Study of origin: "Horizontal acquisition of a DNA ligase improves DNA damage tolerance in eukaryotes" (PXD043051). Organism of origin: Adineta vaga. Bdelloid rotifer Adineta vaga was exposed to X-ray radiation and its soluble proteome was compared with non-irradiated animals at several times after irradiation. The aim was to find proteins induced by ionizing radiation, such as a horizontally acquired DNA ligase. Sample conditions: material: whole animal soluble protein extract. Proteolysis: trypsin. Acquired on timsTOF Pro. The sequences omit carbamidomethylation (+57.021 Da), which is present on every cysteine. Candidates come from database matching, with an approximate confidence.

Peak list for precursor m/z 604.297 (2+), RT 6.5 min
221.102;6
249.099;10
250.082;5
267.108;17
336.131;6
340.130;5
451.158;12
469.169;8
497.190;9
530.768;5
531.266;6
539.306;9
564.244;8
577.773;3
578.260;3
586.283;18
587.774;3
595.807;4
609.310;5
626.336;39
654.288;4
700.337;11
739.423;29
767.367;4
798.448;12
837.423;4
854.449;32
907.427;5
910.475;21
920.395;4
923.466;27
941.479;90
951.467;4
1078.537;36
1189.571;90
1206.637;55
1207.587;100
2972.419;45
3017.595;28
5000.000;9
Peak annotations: y4 at 539.31 | y5 at 626.34 | y6 at 739.42 | y7 at 854.45 | y8 at 941.48 | y9 at 1078.54 | b2 at 267.11 | b4 at 469.17 | b8 at 920.40 | y5-17 at 609.31 | y7-17 at 837.42 | y8-18 at 923.47 | y9-18(2+) at 530.77 | y9-17(2+) at 531.27 | b2-18 at 249.10 | b3-18 at 336.13 | b4-18 at 451.16 | b5-18 at 564.24 | parent at 1207.59
Likeliest peptide: EHSDLSNHLR (confident)
Chemical formula: C49H78N18O18; Backbone bonds with an ion: 7 of 9